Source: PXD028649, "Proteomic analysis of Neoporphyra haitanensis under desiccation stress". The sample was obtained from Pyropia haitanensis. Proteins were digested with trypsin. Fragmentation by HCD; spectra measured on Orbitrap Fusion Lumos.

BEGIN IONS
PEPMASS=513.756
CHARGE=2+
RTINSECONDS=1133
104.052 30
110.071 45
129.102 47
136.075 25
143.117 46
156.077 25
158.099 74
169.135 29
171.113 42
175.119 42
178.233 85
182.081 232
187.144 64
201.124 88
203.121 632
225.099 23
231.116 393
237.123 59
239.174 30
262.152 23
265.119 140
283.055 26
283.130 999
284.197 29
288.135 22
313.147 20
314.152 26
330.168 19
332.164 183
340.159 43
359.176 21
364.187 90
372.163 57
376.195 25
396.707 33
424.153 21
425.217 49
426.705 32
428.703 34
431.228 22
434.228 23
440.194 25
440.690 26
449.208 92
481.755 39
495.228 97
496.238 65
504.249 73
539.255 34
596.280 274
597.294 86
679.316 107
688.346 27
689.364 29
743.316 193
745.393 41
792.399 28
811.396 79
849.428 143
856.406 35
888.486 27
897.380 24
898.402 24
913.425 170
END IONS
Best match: IGLM[Oxidation]GYNSR
Conf.: very strong
Explained intensity: 25%
Backbone bonds with an ion: 8 of 8
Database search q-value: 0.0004
Source protein: Uncharacterized protein (I4F81_007035, A0ACC3C3F5)
Measured neutral mass: 1025.497 Da
What each peak is: {"175.119": "y1", "262.152": "y2", "376.195": "y3", "539.255": "y4", "596.280": "y5", "743.316": "y6", "372.163": "y6++", "856.406": "y7", "428.703": "y7++", "913.425": "y8", "171.113": "b2", "284.197": "b3", "431.228": "b4", "679.316": "y6-CH4SO", "792.399": "y7-CH4SO", "396.707": "y7-CH4SO++", "849.428": "y8-CH4SO", "143.117": "a2", "481.755": "precursor-CH4SO++", "104.052": "imm(M)", "136.075": "imm(Y)"}